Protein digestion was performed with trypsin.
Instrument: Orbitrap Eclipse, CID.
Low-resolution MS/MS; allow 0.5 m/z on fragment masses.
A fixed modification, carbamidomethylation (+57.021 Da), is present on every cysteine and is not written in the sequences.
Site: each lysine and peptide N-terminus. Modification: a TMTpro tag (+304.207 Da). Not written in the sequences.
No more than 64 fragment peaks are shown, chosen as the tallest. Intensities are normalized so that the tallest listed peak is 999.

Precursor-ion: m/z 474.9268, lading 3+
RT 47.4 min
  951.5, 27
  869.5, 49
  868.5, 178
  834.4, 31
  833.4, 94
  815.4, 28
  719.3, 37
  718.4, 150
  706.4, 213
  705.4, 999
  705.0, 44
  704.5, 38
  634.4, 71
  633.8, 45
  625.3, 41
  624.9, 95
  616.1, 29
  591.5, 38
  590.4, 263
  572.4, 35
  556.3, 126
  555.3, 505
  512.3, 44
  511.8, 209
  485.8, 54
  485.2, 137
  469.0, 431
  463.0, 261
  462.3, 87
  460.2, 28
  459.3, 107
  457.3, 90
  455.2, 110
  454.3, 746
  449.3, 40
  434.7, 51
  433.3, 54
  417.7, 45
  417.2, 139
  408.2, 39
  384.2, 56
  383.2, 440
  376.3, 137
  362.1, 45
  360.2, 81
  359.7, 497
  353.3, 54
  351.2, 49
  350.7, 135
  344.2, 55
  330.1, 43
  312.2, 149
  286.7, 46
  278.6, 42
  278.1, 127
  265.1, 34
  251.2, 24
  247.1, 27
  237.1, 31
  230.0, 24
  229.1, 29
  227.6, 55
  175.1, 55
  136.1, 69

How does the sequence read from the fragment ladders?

The 3+ precursor at m/z 474.9268 corresponds to a neutral mass of 1421.759 Da.

y ladder, starting at 19.018 for water plus a proton, read from the C-terminus:
y1 175.1: +156.1 = R
y2 312.2: +137.1 = H
y3 383.2: +71.0 = A
y4 454.3: +71.1 = A
y5 555.3: +101.0 = T
y6 718.4: +163.1 = Y
y7 833.4: +115.0 = D
From the last y ion to the intact peptide (MH+): 589.4 = perhaps E + R, or V + W, after taking off the terminal +304.21 (order unknown)

Beginning at a proton (1.007), read the b ions from the N-terminus:
b1 376.3: +375.3 = A with the terminal +304.21
b3 590.4: +214.1 = perhaps D + V, or L/I + T (order unknown)
b4 705.4: +115.0 = D
b5 868.5: +163.1 = Y

The steps fix A<gap 214.1>DYTAAHR, where a mass stands for residues that they leave open.

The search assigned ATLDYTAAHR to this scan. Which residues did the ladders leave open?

- TL: calculated 214.132, observed 214.1
Peptide mass: 1421.759 Da (calculated).

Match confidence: near certain
Interpreted peaks: 136.1: Imm-Y | 175.1: y1 | 278.1: y5(2+) | 312.2: y2 | 350.7: y6-18(2+) | 359.7: y6(2+) | 376.3: b1 | 383.2: y3 | 384.2: y3 isotope | 417.2: y7(2+) | 434.7: b5(2+) | 449.3: a2 | 454.3: y4 | 455.2: y4 isotope | 459.3: b2-18 | 460.2: b2-18 isotope | 469.0: precursor-18(3+) | 485.2: b6(2+) | 511.8: b7-18(2+) | 555.3: y5 | 572.4: b3-18 | 590.4: b3 | 591.5: b3 isotope | 624.9: b9(2+) | 705.4: b4 | 706.4: b4 isotope | 718.4: y6 | 719.3: y6 isotope | 815.4: y7-18 | 833.4: y7 | 834.4: y7 isotope | 868.5: b5 | 869.5: b5 isotope | 951.5: b6-18